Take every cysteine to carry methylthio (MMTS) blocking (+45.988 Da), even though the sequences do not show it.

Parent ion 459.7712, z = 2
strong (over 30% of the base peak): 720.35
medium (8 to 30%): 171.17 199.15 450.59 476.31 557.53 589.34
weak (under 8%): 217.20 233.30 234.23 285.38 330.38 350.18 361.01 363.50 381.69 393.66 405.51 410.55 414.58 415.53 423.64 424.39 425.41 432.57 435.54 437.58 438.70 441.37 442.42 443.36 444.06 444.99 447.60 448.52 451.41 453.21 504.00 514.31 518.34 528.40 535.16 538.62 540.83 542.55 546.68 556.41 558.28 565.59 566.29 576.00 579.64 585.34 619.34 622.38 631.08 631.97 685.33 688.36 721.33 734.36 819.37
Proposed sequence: VVMILESK
Confidence: very high
Mods: none
Molecular formula: C41H75N9O12S
Intensity explained: 63%
Backbone bonds with an ion: 6 of 7
From protein: SH3 domain-binding glutamic acid-rich protein (BEMITA_LOCUS11210, A0A9P0AIU0)
Residues whose order the peaks leave open: S7-K8
Explained peaks:
- 171.17: a2
- 199.15: b2
- 234.23: y2
- 330.38: b3
- 443.36: b4
- 450.59: parent-H2O++
- 476.31: y4
- 556.41: b5
- 589.34: y5
- 685.33: b6
- 720.35: y6
- 721.33: y6 13C
- 819.37: y7

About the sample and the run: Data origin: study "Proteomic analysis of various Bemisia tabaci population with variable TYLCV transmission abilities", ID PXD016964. Sample organism: Bemisia tabaci. The sample: material: whole adult insects; medium: cotton seedlings. Cleavage enzyme: trypsin. Instrument = LTQ Orbitrap Velos. Fragment tolerance: 0.5 m/z.